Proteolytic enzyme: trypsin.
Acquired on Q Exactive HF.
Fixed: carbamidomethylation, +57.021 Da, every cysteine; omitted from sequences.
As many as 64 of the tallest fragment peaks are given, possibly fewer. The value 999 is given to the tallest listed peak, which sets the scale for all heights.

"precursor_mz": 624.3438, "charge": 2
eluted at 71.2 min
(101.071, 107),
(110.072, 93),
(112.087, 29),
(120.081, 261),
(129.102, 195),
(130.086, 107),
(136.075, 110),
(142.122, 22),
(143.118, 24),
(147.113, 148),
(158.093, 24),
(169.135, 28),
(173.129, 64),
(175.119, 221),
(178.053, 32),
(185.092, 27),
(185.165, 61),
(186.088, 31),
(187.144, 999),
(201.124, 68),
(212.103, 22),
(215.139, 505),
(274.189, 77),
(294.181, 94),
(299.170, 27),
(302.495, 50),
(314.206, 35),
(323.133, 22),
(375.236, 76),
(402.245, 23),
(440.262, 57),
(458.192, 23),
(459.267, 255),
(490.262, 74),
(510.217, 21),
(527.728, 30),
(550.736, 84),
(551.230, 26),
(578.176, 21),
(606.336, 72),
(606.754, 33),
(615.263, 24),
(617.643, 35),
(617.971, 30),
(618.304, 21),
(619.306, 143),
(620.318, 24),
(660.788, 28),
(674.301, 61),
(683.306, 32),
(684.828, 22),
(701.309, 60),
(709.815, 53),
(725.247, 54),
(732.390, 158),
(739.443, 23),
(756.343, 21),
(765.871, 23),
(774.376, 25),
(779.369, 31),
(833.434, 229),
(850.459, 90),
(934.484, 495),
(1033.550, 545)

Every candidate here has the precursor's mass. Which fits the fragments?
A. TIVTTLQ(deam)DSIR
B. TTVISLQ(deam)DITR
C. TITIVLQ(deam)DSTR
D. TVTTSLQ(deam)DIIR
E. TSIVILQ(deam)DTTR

Candidate A. b and y ions matched: 10 for A, 2 for B, 3 for C, 3 for D and 1 for E.

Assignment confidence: near certain, 99%
Peak annotations: immonium R-NH3 112.09, y1-NH3 158.09, int(VT-CO) 173.13, y1 175.12, a2 187.14, int(VT) 201.12, b2 215.14, b3 314.21, y3 375.24, y4 490.26, y5 619.31, y6 732.39, y7 833.43, y8 934.48, y9 1033.55